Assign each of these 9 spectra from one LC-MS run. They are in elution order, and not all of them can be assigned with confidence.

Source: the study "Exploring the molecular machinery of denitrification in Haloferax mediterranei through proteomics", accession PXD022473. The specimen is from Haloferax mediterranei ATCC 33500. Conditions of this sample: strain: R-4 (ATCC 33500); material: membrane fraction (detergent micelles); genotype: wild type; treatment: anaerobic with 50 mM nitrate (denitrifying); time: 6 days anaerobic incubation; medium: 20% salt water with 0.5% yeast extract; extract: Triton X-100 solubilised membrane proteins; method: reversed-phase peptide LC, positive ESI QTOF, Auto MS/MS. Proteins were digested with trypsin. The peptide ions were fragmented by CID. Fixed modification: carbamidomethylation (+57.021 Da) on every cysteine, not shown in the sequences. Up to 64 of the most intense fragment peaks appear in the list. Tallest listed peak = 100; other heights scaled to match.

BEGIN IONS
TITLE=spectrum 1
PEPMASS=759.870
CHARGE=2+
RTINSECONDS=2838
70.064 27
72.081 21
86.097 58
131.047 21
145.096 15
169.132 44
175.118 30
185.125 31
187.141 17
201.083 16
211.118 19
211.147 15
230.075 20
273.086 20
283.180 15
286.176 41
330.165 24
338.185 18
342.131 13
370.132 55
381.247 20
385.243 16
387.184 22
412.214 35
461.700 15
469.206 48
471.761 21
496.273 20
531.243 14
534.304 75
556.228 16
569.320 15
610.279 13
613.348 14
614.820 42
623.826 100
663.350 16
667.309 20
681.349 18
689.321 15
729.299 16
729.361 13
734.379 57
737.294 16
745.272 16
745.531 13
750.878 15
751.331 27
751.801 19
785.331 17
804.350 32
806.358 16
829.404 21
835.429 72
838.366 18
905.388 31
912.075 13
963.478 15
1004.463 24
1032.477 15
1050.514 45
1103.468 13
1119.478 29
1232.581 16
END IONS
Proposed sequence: (carb)-DNPVSQTAEPVYR
Estimated confidence: 90%
Competing matches: none found
Mods: carbamylation on the N-terminus
Backbone bonds with an ion: 10 of 12
Protein's organism: Haloferax mediterranei
Fragment assignments:
imm. P: 70.064
imm. V: 72.081
a1: 131.047
y1: 175.118
b2: 273.086
y2: 338.185
b3: 370.132
internal PVSQ: 412.214
b4: 469.206
y4: 534.304
b5: 556.228
y11-H2O²⁺: 614.820
y11²⁺: 623.826
y5: 663.350
y6: 734.379
b7: 785.331
y7: 835.429
b8-H2O: 838.366
y8: 963.478
y9: 1050.514

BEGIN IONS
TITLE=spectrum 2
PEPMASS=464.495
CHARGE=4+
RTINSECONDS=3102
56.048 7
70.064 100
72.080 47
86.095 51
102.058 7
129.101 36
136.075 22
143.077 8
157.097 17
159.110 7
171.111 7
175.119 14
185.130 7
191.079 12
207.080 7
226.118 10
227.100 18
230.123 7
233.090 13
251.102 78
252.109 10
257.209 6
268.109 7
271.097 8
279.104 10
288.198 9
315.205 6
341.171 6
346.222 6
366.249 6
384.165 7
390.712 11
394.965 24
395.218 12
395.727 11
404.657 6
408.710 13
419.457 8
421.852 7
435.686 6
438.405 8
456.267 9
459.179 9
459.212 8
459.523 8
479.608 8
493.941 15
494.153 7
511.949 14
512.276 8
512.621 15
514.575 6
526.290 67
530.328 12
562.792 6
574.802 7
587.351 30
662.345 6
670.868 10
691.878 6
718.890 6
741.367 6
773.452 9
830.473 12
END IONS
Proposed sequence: none found

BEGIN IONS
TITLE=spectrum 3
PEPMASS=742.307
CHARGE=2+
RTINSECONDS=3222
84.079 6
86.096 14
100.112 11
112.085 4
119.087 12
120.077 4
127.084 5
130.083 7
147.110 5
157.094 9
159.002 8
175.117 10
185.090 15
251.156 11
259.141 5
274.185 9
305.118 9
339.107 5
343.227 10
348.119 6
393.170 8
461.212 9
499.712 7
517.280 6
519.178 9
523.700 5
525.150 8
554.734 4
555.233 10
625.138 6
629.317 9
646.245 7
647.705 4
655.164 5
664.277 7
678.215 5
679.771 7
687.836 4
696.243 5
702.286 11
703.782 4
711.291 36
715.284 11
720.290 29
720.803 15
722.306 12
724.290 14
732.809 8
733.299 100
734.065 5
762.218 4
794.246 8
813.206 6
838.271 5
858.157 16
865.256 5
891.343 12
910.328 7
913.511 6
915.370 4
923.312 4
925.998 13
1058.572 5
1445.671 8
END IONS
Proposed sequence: ELDEPTDEWGVR plus a calcium ion in place of two protons (+37.947 Da), site not determined
Estimated confidence: 40%
Competing matches: none found
Fragment assignments:
imm. L/I: 86.096
imm. R-NH3: 112.085
y1: 175.117
y2: 274.185
y4: 517.280
b4: 525.150
prec-H2O²⁺: 733.299
b7: 838.271

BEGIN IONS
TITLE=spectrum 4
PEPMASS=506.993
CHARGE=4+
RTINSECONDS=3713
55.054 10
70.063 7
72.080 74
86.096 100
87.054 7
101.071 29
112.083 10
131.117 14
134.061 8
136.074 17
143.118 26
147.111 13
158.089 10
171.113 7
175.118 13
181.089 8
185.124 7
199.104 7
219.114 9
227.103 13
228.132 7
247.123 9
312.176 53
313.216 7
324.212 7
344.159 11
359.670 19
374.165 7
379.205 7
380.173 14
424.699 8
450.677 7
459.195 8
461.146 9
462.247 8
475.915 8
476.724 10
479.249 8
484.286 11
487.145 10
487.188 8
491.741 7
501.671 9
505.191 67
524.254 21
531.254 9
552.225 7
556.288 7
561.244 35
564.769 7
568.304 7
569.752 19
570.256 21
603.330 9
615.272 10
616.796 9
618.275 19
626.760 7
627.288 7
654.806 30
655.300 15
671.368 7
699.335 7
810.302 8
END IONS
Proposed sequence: (+26)-EAYDLVGIQYEGHPDHR
Estimated confidence: 90%
Competing matches: none found
Mods: an acetaldehyde adduct on the N-terminus
Backbone bonds with an ion: 9 of 16
Protein's organism: Haloferax mediterranei
Fragment assignments:
imm. P: 70.063
imm. V: 72.080
imm. L/I: 86.096
imm. Q: 101.071
imm. Y: 136.074
internal GI-CO: 143.118
internal GI: 171.113
y1: 175.118
a2: 199.104
b2: 227.103
y2: 312.176
y6²⁺: 359.670
y9³⁺: 380.173
b4-H2O: 487.188
b4: 505.191
y4: 524.254
y9-NH3²⁺: 561.244
y9²⁺: 569.752
y9²⁺+i: 570.256
b5: 618.275
y11²⁺: 654.806
b6-H2O: 699.335

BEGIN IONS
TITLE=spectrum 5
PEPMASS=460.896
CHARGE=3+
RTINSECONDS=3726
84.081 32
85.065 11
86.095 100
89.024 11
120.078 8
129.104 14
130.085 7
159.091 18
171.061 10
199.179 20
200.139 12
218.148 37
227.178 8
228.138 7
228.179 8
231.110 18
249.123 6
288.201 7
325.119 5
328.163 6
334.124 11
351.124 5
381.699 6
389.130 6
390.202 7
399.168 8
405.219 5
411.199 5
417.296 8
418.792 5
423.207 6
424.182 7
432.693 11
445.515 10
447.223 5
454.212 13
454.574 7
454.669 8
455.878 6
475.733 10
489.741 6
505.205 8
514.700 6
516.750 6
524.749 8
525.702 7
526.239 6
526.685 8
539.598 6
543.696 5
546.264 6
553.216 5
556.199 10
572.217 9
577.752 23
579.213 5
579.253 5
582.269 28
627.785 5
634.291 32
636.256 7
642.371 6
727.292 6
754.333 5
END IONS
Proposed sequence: LLNDAGLELADAK with a calcium ion in place of two protons (+37.947 Da) (unlocalised)
Estimated confidence: 25%
Competing matches: none found
Fragment assignments:
imm. K-NH3: 84.081
imm. L/I: 86.095
y1-H2O: 129.104
y1-NH3: 130.085
a2: 199.179
y2-H2O: 200.139
y2: 218.148
b2: 227.178
y9-H2O²⁺: 454.212
y11²⁺: 577.752
y12²⁺: 634.291

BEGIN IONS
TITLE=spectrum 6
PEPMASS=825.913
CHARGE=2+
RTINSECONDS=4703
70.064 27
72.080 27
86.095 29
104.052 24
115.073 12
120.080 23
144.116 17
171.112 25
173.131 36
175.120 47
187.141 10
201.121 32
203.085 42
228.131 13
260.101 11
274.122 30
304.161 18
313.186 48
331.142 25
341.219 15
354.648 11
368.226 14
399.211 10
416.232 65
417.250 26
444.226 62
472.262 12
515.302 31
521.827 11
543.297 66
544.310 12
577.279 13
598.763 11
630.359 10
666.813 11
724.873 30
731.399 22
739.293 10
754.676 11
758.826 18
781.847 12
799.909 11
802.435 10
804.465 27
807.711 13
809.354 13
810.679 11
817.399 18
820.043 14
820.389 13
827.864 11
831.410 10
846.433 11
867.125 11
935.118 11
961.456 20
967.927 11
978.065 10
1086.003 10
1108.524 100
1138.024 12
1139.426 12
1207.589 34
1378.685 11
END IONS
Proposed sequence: MAAGLVFDDTGGVLER
Estimated confidence: 99%
Competing matches: none found
Mods: none
Backbone bonds with an ion: 12 of 15
Protein's organism: Haloferax mediterranei
Fragment assignments:
imm. V: 72.080
imm. L/I: 86.095
imm. M: 104.052
imm. F: 120.080
internal GL: 171.112
y1: 175.120
b2: 203.085
b3: 274.122
y2: 304.161
internal AAGL: 313.186
b4: 331.142
internal AGLV: 341.219
a5: 416.232
y3: 417.250
b5: 444.226
a6: 515.302
b6: 543.297
y6: 630.359
y14²⁺: 724.873
y7: 731.399
prec-NH3²⁺: 817.399
y8: 846.433
y9: 961.456
y10: 1108.524
y11: 1207.589

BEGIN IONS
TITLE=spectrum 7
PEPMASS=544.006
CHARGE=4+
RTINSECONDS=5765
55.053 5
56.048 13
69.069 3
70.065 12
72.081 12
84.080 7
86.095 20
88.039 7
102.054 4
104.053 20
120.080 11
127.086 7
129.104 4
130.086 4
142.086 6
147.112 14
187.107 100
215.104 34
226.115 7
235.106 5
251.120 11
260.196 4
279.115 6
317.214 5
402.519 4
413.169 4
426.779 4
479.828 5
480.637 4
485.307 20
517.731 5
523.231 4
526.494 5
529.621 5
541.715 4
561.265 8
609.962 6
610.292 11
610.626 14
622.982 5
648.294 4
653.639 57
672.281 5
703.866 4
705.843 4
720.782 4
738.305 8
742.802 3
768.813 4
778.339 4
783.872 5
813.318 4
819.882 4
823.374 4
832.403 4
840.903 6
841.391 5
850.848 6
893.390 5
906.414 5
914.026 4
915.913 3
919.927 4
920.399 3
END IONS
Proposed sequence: DVMFNDFVIVGPSNDPAGIK plus a calcium ion in place of two protons (+37.947 Da), site not determined
Estimated confidence: 40%
Competing matches: none found
Fragment assignments:
imm. P: 70.065
imm. V: 72.081
imm. K-NH3: 84.080
imm. L/I: 86.095
a1: 88.039
imm. M: 104.053
imm. F: 120.080
y1-NH3: 130.086
y1: 147.112
a2: 187.107
b2: 215.104
internal MF-CO: 251.120
y2: 260.196
internal MF: 279.115
y3: 317.214
y5: 485.307
y15²⁺: 783.872
y16²⁺: 840.903

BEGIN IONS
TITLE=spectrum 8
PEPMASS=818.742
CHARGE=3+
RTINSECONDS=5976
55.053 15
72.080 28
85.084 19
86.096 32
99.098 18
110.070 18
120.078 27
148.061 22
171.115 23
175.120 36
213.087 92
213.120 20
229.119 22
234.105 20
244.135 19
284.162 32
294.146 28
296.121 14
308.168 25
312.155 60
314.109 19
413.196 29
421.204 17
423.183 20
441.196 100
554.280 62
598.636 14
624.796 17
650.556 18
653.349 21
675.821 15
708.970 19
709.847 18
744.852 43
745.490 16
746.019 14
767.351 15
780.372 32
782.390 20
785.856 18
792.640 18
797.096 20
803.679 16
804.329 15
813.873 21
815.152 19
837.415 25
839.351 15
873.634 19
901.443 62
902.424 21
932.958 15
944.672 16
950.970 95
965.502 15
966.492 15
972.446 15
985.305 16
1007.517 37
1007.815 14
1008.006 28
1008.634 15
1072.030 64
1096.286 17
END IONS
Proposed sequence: (+26)-EGVELVELAASLDRDEEGVGQGR
Estimated confidence: 40%
Competing matches: none found
Fragment assignments:
imm. V: 72.080
imm. L/I: 86.096
y1: 175.120
b2: 213.087
internal VE: 229.119
a3: 284.162
b3-H2O: 294.146
b3: 312.155
b4-H2O: 423.183
b4: 441.196
b5: 554.280
b6: 653.349
y14²⁺: 744.852
y15²⁺: 780.372
b7: 782.390
y17²⁺: 901.443
b17-NH3²⁺: 932.958
y18²⁺: 950.970
y19²⁺: 1007.517
y20²⁺: 1072.030

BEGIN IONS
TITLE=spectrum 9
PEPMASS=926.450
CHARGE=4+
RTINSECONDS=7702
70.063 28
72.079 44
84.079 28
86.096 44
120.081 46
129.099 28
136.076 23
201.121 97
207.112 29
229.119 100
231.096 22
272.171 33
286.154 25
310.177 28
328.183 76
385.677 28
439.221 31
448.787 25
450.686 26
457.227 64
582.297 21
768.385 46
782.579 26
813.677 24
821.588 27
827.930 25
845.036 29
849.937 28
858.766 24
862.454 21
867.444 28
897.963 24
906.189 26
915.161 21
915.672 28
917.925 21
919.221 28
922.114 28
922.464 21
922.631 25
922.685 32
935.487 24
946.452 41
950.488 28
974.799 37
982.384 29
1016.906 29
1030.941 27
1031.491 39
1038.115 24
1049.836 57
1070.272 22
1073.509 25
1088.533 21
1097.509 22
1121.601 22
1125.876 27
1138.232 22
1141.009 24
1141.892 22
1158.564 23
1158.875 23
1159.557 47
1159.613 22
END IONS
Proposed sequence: EVVEVPEPVEWSDALVFKPADVAAGYVWYFPR with a potassium ion in place of a proton (+37.956 Da) (unlocalised)
Estimated confidence: 40%
Competing matches: none found
Fragment assignments:
imm. P: 70.063
imm. V: 72.079
imm. L/I: 86.096
imm. F: 120.081
imm. Y: 136.076
a2: 201.121
b2: 229.119
y2: 272.171
internal VW: 286.154
b3-H2O: 310.177
b3: 328.183
b4-H2O: 439.221
b4: 457.227
y4: 582.297
y5: 768.385
y6: 867.444
y16-NH3²⁺: 935.487
y27³⁺: 1049.836
y29³⁺: 1125.876
y9: 1158.564